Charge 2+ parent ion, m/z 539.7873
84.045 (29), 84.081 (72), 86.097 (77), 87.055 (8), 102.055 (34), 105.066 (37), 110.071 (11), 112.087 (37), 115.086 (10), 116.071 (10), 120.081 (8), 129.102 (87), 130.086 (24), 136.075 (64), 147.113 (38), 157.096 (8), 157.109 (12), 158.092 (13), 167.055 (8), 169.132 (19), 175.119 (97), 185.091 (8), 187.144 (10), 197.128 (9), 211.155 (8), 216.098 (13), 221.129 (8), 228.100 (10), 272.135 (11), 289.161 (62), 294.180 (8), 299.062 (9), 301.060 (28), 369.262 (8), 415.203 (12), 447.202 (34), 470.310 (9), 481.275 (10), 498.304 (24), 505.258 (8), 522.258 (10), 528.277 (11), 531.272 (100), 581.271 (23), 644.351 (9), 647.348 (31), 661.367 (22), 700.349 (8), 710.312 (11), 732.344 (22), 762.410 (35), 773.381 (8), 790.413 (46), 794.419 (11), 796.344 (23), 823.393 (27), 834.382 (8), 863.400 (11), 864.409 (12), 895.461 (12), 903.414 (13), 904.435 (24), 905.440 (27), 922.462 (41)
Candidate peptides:
1. RVIEYENR (99%)
Bond coverage: 7 of 7; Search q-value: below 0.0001; Source protein: MICU1 (MEDL_21600, A0A8S3RKA6); Protein positions: 50-57; Organism: Mytilus edulis; Stretches of unproven order: none
Assignments:
  175.119 y1
  289.161 y2
  581.271 y4
  710.312 y5
  823.393 y6
  922.462 y7
  369.262 b3
  498.304 b4
  661.367 b5
  790.413 b6
  157.109 y1-H2O
  158.092 y1-NH3
  272.135 y2-NH3
  905.440 y7-NH3
  481.275 b4-NH3
  773.381 b6-NH3
  470.310 a4
  762.410 a6
  531.272 precursor-NH3^2+
  84.045 imm E-H2O
  86.097 imm L/I
  87.055 imm N
  102.055 imm E
  112.087 imm R-NH3
  136.075 imm Y

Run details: Sample origin: Mytilus edulis. The sample: material: digestive gland mitochondria; extract: phosphoprotein enrichment; treatment: hypoxia-reoxygenation (10 min anoxia, 15 min reoxygenation). Digestion: trypsin. The mass spectrometer was Q Exactive.